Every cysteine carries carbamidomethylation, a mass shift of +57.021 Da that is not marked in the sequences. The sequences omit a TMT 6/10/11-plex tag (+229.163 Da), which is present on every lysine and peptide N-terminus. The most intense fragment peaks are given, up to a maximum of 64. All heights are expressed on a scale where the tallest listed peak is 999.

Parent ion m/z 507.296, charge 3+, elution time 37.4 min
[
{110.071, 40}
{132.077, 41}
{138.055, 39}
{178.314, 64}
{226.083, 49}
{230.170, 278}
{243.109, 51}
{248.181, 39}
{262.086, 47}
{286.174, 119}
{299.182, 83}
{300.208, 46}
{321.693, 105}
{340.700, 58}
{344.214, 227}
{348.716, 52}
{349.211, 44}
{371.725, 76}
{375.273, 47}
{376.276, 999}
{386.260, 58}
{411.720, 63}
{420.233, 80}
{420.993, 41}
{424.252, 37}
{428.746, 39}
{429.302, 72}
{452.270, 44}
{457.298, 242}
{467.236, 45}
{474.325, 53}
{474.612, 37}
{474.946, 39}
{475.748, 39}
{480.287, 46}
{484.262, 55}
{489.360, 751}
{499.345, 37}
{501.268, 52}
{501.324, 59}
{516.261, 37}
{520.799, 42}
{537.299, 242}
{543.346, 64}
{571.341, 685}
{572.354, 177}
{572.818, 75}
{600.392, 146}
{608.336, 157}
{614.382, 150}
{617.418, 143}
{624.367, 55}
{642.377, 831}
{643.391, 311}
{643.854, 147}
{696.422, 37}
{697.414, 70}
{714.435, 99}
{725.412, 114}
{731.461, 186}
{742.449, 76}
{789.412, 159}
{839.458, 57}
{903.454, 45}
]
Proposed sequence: NLNAM(ox)NQLK
ID confidence: 99%
Matched intensity: 64%
Cleavages seen: 8 of 8
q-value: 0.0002
Precursor neutral mass: 1518.866 Da
Ion assignments:
[
{110.071, 40} <unknown>
{132.077, 41} <unknown>
{138.055, 39} <unknown>
{178.314, 64} <unknown>
{226.083, 49} <unknown>
{230.170, 278} <cleaved tag>
{243.109, 51} <internal-NQ>
{248.181, 39} <unknown>
{262.086, 47} <internal-M(ox)N>
{286.174, 119} <unknown>
{299.182, 83} <unknown>
{300.208, 46} <unknown>
{321.693, 105} <unknown>
{340.700, 58} <unknown>
{344.214, 227} <b1>
{348.716, 52} <unknown>
{349.211, 44} <unknown>
{371.725, 76} <unknown>
{375.273, 47} <unknown>
{376.276, 999} <y1>
{386.260, 58} <unknown>
{411.720, 63} <unknown>
{420.233, 80} <unknown>
{420.993, 41} <unknown>
{424.252, 37} <unknown>
{428.746, 39} <unknown>
{429.302, 72} <a2>
{452.270, 44} <unknown>
{457.298, 242} <b2>
{467.236, 45} <unknown>
{474.325, 53} <unknown>
{474.612, 37} <unknown>
{474.946, 39} <unknown>
{475.748, 39} <unknown>
{480.287, 46} <unknown>
{484.262, 55} <unknown>
{489.360, 751} <y2>
{499.345, 37} <unknown>
{501.268, 52} <unknown>
{501.324, 59} <unknown>
{516.261, 37} <unknown>
{520.799, 42} <unknown>
{537.299, 242} <unknown>
{543.346, 64} <a3>
{571.341, 685} <b3>
{572.354, 177} <unknown>
{572.818, 75} <unknown>
{600.392, 146} <y3-NH3>
{608.336, 157} <unknown>
{614.382, 150} <a4>
{617.418, 143} <y3>
{624.367, 55} <b4-H2O>
{642.377, 831} <b4>
{643.391, 311} <unknown>
{643.854, 147} <unknown>
{696.422, 37} <unknown>
{697.414, 70} <unknown>
{714.435, 99} <y4-NH3>
{725.412, 114} <b5-CH4SO>
{731.461, 186} <y4>
{742.449, 76} <unknown>
{789.412, 159} <b5>
{839.458, 57} <b6-CH4SO>
{903.454, 45} <b6>
]

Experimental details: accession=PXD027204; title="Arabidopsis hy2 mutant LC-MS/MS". Organism: Arabidopsis thaliana. Experimental condition: strain: Col-4; material: seedlings; genotype: wild type; medium: half-strength Murashige and Skoog, 1% sucrose, agar; fraction: 5. Protein digestion was performed with trypsin. How were the spectra acquired? On Orbitrap Fusion Lumos, using HCD.